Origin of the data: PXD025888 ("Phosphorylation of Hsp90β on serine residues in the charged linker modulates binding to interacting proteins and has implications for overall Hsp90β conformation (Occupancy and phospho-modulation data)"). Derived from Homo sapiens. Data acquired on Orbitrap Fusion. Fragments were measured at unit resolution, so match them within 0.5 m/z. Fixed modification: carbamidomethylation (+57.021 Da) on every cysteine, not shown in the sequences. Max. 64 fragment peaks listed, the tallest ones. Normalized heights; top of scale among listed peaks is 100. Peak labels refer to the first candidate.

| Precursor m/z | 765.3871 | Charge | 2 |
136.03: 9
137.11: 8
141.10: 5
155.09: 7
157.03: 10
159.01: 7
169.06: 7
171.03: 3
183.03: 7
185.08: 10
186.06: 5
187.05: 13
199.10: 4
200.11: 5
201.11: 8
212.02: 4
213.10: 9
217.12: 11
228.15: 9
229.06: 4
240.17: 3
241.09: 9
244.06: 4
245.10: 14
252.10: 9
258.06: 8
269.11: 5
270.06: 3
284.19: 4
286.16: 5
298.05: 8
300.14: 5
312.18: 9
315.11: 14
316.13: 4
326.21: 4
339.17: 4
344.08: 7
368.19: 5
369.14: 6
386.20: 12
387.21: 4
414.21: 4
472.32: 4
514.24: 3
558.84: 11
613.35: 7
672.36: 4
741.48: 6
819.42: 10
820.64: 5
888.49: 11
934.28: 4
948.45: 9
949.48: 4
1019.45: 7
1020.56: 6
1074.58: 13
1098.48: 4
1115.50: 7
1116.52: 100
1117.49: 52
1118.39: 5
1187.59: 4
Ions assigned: y1 185.08, y2 286.16, y3 472.32, y5 672.36, y6 819.42, y7 948.45, y8 1019.45, y9 1116.52, y9^2+ 558.84, b2 187.05, b3 258.06, b4 315.11, b5 414.21, y2-NH3 269.11, y9-H2O 1098.48, b2-H2O 169.06, b3-H2O 240.17, b3-NH3 241.09, a5 386.20, y7 isotope 949.48, y9 isotope 1117.49
Proposed peptide: GEAGVPAEFSIWTR(+10) (0.99)
Calculated mass: 1528.7550 Da; Precursor error: +3.1 ppm; Matched intensity: 52%; Organism: Homo sapiens; Stretches of unproven order: G1-E2, S10-I11